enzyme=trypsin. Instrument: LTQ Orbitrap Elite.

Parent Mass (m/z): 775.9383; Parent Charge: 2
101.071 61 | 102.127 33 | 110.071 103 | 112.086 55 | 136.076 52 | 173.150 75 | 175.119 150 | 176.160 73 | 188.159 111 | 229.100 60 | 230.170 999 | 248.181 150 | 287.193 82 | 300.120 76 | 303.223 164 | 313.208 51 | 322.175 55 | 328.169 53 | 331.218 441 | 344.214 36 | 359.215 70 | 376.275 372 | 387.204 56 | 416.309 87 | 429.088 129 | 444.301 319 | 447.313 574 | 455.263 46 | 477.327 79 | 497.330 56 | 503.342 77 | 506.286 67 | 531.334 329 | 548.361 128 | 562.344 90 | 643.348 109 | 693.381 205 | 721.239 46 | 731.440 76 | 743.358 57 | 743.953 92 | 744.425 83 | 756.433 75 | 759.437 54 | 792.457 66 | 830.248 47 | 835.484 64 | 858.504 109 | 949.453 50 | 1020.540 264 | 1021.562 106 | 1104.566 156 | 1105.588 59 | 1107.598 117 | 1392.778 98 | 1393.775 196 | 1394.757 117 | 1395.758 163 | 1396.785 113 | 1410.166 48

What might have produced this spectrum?
[+229.1629]-TISPMVMDAK[+229.1629] (prob. 0.99)

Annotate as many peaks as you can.
376.28: y1, 447.31: y2, 562.34: y3, 693.38: y4, 792.46: y5, 1020.54: y7, 331.22: b1, 444.30: b2, 531.33: b3, 759.44: b5, 858.50: b6, 1104.57: b8, 303.22: a1, 416.31: a2, 503.34: a3, 229.10: internal PM, 328.17: internal PMV, 230.17: tag ion

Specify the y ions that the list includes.
y1, y2, y3, y4, y5 and y7.

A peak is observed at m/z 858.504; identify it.
The peak at m/z 858.504 is assigned to b6, which represents the first 6 residues (TISPMV), charge 1+.

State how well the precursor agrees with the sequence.
The calculated m/z equals 775.9380; accordingly, the error equals +0.4 ppm.

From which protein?
Vinculin (Vcl, P85972), residues 793 to 802.